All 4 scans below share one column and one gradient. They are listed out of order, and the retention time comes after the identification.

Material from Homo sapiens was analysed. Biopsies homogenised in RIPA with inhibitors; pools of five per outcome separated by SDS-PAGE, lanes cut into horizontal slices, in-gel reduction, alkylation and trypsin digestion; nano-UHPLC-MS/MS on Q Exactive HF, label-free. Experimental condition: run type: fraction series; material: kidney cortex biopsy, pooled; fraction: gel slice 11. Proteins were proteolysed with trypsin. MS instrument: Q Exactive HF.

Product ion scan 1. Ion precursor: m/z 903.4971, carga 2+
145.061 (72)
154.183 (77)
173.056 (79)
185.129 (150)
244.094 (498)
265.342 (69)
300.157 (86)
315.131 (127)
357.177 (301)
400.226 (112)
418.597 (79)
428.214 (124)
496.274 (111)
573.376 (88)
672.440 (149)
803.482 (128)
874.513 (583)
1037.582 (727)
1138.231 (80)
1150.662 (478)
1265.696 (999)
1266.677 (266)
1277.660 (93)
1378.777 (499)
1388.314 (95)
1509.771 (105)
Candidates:
1) LADGAIDLYAMVVVLSR (99%)
Matched peaks: 145.061 is DG-CO internal | 173.056 is DG internal | 185.129 is b2+ | 244.094 is ADG internal | 300.157 is b3+ | 315.131 is ADGA internal | 357.177 is b4+ | 428.214 is b5+ | 573.376 is y5+ | 672.440 is y6+ | 803.482 is y7+ | 874.513 is y8+ | 1037.582 is y9+ | 1150.662 is y10+ | 1265.696 is y11+ | 1378.777 is y12+
RT: 94.0 min

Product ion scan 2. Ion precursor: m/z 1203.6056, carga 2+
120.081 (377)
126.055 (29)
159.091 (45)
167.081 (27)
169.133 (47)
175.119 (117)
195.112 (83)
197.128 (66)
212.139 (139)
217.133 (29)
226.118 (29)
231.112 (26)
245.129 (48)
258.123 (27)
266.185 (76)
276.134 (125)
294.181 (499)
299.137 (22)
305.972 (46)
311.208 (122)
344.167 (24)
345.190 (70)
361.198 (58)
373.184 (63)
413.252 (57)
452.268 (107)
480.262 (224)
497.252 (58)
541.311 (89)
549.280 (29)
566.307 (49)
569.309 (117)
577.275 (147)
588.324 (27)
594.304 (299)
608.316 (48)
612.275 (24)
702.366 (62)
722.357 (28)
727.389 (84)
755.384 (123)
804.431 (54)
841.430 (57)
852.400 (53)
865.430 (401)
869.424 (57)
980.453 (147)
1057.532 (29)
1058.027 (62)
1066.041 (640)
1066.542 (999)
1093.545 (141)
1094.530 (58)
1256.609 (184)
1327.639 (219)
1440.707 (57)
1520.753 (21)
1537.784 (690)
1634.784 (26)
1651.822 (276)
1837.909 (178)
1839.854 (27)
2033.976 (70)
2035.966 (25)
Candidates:
1) GAFPPVWNPIAYLDYNNLWR (99%)
Matched peaks: 120.081 is F immonium | 159.091 is W immonium | 169.133 is PV-CO internal | 175.119 is y1+ | 195.112 is PP internal | 197.128 is PV internal | 217.133 is FP-CO internal | 245.129 is FP internal | 258.123 is b3-H2O+ | 276.134 is b3+ | 294.181 is PPV internal | 344.167 is y2-NH3+ | 345.190 is a4+ | 361.198 is y2+ | 373.184 is b4+ | 480.262 is PPVW internal | 497.252 is PVWN internal | 541.311 is a6+ | 569.309 is b6+ | 588.324 is y4+ | 594.304 is PPVWN internal | 702.366 is y5+ | 727.389 is a7+ | 755.384 is b7+ | 841.430 is a8+ | 852.400 is b8-NH3+ | 865.430 is y6+ | 869.424 is b8+ | 980.453 is y7+ | 1057.532 is y17-NH3++ | 1058.027 is y17-NH3++ iso1 | 1066.041 is y17++ | 1066.542 is y17++ iso1 | 1093.545 is y8+ | 1256.609 is y9+ | 1327.639 is y10+ | 1440.707 is y11+ | 1520.753 is y12-NH3+ | 1537.784 is y12+ | 1634.784 is y13-NH3+ | 1651.822 is y13+ | 1837.909 is y14+
RT: 78.9 min

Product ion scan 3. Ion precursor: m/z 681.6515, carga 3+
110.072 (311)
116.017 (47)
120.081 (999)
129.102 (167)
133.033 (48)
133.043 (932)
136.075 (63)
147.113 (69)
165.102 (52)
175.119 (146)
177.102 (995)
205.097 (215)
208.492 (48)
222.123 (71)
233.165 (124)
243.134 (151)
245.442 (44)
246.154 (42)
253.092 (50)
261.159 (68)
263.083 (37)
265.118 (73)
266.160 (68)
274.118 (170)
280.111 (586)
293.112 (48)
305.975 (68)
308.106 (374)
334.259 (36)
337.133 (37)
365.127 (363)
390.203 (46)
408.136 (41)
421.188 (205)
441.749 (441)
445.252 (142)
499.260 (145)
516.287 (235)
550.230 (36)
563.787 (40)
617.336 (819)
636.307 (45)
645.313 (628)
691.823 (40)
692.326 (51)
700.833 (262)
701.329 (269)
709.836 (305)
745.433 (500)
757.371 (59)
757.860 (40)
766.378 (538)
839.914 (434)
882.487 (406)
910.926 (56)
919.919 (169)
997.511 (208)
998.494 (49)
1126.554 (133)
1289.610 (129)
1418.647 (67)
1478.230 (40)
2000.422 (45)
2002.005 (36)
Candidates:
1) GFC[Carbamidomethyl]FLEYEDHKTAAQAR (99%)
Matched peaks: 110.072 is H immonium | 120.081 is F immonium | 133.043 is C(cam) immonium | 136.075 is Y immonium | 175.119 is y1+ | 177.102 is a2+ | 205.097 is b2+ | 233.165 is FL-CO internal | 243.134 is LE internal | 246.154 is y2+ | 253.092 is DH internal | 261.159 is FL internal | 265.118 is EY-CO internal | 266.160 is HK internal | 280.111 is FC[Carbamidomethyl]-CO internal | 293.112 is EY internal | 308.106 is FC[Carbamidomethyl] internal | 337.133 is a3+ | 365.127 is b3+ | 390.203 is FLE internal | 408.136 is YED internal | 421.188 is C[Carbamidomethyl]FL internal | 441.749 is y8++ | 445.252 is y4+ | 499.260 is y9++ | 516.287 is y5+ | 550.230 is C[Carbamidomethyl]FLE internal | 563.787 is y10++ | 617.336 is y6+ | 636.307 is y11-H2O++ | 645.313 is y11++ | 700.833 is y12-H2O++ | 701.329 is y12-NH3++ | 709.836 is y12++ | 745.433 is y7+ | 757.371 is y13-H2O++ | 757.860 is y13-NH3++ | 766.378 is y13++ | 839.914 is y14++ | 882.487 is y8+ | 910.926 is y15-H2O++ | 919.919 is y15++ | 997.511 is y9+ | 1126.554 is y10+ | 1289.610 is y11+ | 1418.647 is y12+
RT: 44.7 min

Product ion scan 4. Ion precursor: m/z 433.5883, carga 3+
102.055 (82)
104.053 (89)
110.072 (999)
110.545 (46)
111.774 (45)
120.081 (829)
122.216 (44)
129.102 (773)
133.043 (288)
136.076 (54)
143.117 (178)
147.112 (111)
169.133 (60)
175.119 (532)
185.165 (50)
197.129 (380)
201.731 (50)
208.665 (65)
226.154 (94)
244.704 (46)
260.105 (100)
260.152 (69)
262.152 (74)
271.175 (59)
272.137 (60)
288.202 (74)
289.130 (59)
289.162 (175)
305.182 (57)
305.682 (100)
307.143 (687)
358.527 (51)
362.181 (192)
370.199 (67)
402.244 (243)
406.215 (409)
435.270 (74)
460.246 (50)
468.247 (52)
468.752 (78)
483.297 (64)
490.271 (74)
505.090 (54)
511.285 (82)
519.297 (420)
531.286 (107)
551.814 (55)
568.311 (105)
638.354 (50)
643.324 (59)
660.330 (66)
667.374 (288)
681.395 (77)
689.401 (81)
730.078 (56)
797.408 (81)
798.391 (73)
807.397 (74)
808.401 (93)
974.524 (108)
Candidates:
1) VPKGEVGLLVC[Carbamidomethyl]K (99%)
Matched peaks: 102.055 is E immonium | 129.102 is y1-H2O+ | 133.043 is C(cam) immonium | 147.112 is y1+ | 169.133 is a2+ | 197.129 is b2+ | 260.152 is y4++ | 289.130 is y2-H2O+ | 305.682 is b6++ | 307.143 is y2+ | 406.215 is y3+ | 511.285 is b5+ | 519.297 is y4+ | 551.814 is y10++ | 568.311 is b11-NH3++ | 667.374 is b7+ | 689.401 is y6+ | 974.524 is y9+
RT: 38.4 min